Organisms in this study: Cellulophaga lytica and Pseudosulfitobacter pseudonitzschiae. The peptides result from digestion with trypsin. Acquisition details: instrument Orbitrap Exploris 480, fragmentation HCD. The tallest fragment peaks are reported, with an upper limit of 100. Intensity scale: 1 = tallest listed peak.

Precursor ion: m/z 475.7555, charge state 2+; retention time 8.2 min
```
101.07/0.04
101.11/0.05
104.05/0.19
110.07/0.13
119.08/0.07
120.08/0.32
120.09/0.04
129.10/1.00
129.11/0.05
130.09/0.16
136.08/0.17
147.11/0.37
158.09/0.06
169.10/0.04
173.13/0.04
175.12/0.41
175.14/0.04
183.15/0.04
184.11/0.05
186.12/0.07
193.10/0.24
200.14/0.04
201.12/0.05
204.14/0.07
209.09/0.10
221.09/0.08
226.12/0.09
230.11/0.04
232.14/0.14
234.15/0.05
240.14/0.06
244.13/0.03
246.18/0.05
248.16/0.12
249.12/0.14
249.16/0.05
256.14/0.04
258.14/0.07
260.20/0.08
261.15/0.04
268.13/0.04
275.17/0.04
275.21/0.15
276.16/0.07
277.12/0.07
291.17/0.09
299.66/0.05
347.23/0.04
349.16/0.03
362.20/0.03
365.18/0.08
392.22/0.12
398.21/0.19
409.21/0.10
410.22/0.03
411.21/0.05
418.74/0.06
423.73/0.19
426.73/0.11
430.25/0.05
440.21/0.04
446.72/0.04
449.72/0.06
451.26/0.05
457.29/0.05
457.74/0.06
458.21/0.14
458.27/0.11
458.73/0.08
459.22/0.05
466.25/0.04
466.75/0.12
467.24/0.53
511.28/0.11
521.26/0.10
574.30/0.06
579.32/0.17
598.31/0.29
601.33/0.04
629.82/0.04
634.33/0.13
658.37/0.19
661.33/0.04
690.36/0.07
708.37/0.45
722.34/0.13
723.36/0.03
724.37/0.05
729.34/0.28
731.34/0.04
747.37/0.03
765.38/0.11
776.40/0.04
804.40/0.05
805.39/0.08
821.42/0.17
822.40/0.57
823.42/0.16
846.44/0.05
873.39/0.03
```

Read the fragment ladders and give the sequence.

The neutral mass is 949.496 Da for the 2+ precursor at m/z 475.7555.

Start at 19.018 (water plus a proton) and follow the y series from the C-terminus:
y1 147.11: +128.09 = K
y2 204.14: +57.03 = G
y3 291.17: +87.03 = S
y4 392.22: +101.05 = T
y5 521.26: +129.04 = E
y6 634.33: +113.07 = L/I
y7 765.38: +131.05 = M
y8 822.40: +57.02 = G
From: last y ion; to: whole peptide (MH+); difference: 128.10 = K

b ions in order from the N-terminus, measured from a proton (1.007):
b2 186.12: +185.11 = a gap that may be G + K (this step gives no order)
b4 430.25: +244.13 = a gap that may be F + P, or L/I + M (this step gives no order)
b ion 747.37: +317.12 = a gap that may be M + W (this step gives no order)
b ion 804.40: +57.03 = G
From the final b ion to the full peptide (MH+, water subtracted): 128.09 = K

Matched peptide: KGMIETSGK. Calculated mass: 949.490 Da. Note that the steps do not separate L from I.

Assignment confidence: confident, 99%
Peak identities: y1 (147.11), y2 (204.14), y3 (291.17), y4 (392.22), y5 (521.26), y6 (634.33), y7 (765.38), y8 (822.40), b2 (186.12), b4 (430.25), b7 (747.37), b8 (804.40), y1-H2O (129.10), y1-NH3 (130.09), b2-NH3 (169.10), a1 (101.11), a8 (776.40), prec-H2O++ (466.75), prec-NH3++ (467.24), imm. M (104.05)